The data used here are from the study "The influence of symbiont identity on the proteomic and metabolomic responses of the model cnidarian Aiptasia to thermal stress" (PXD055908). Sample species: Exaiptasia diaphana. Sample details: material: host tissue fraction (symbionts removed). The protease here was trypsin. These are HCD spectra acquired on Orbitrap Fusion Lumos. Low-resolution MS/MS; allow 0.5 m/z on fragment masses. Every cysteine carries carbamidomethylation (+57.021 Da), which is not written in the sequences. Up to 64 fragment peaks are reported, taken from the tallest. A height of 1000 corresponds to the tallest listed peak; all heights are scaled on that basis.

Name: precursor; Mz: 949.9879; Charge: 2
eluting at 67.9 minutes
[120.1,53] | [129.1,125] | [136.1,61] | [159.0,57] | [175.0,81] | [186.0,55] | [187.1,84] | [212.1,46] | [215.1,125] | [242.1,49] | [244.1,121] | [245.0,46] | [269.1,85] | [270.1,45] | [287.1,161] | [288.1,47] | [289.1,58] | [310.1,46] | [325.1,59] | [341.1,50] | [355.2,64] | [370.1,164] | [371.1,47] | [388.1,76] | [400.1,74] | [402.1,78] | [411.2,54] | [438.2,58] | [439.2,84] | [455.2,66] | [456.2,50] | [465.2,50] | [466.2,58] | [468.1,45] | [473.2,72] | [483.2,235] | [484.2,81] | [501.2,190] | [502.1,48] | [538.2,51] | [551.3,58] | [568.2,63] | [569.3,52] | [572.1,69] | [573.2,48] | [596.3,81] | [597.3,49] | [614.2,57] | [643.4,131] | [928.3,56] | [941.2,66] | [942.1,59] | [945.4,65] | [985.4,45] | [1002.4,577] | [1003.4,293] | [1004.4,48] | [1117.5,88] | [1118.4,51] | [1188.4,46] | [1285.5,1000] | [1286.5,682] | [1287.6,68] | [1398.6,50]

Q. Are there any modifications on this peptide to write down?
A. No, none.

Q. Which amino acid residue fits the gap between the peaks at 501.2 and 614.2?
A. The peaks are 113.0 apart, matching leucine or isoleucine (L/I) with residue mass 113.1.

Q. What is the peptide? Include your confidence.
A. ITGQTIPADGPYFVYTR
Assignment confidence: 99%

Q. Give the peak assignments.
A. y1 = 175.0, y3 = 439.2, y4 = 538.2, y7 = 945.4, y8 = 1002.4, y9 = 1117.5, y10 = 1188.4, y11 = 1285.5, y11^2 = 643.4, y12 = 1398.6, b2 = 215.1, b4 = 400.1, b5 = 501.2, b6 = 614.2, y8-17 = 985.4, b5-18 = 483.2, b6-18 = 596.3, a2 = 187.1, a3 = 244.1, a5 = 473.2, Imm-F = 120.1, Imm-Y = 136.1, b5 13C = 502.1, y8 13C = 1003.4, y9 13C = 1118.4, y11 13C = 1286.5